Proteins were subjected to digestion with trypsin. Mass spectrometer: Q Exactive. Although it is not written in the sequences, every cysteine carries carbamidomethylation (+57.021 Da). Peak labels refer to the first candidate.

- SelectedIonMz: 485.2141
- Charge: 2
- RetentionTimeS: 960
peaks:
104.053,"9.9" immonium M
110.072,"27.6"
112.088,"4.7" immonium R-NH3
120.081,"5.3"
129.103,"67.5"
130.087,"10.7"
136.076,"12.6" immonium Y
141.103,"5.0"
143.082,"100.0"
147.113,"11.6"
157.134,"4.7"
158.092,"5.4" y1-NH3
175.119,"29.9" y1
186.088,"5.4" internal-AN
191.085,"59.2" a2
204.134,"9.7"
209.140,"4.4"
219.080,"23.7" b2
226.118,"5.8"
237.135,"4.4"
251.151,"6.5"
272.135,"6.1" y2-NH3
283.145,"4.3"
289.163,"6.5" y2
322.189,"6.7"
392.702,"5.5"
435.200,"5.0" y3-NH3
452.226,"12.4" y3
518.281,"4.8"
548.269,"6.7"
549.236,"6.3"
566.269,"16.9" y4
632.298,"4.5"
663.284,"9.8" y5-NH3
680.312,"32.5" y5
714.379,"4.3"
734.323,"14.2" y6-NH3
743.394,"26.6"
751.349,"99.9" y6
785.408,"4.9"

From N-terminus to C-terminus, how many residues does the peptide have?
The peptide is 8 residues long.

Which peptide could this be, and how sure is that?
SMANNYNR
Probability correct: 0.99